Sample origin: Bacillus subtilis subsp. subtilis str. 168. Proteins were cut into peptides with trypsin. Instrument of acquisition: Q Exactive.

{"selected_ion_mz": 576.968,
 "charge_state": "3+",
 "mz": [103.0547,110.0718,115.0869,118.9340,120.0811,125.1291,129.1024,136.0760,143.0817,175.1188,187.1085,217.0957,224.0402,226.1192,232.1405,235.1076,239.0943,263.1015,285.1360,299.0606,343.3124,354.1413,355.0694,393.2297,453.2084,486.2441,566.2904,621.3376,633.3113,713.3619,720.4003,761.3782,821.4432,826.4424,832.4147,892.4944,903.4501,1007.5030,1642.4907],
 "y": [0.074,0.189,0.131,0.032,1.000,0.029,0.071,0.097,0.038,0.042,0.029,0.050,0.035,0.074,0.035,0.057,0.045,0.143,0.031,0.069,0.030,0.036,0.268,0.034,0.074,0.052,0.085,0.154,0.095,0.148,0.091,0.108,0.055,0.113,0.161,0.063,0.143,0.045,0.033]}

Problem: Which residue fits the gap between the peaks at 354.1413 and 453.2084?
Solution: The peaks are 99.0671 apart, matching valine (V) with residue mass 99.0684.

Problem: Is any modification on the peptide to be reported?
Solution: No, there is none to report.

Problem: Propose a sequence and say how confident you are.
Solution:
1) TDHVLFIAAGAFHMAK | 99%

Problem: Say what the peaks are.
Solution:
m/z 120.0811: imm F
m/z 110.0718: imm H
m/z 832.4147: y8
m/z 713.3619: b6
m/z 903.4501: y9
m/z 115.0869: internal AA-28
m/z 826.4424: b7
m/z 761.3782: y7
m/z 633.3113: y5
m/z 566.2904: b5
m/z 453.2084: b4
m/z 129.1024: y1-18
m/z 486.2441: y4
m/z 143.0817: internal AA
m/z 354.1413: b3
m/z 285.1360: internal FH

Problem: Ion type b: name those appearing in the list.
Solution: b3, b4, b5, b6 and b7.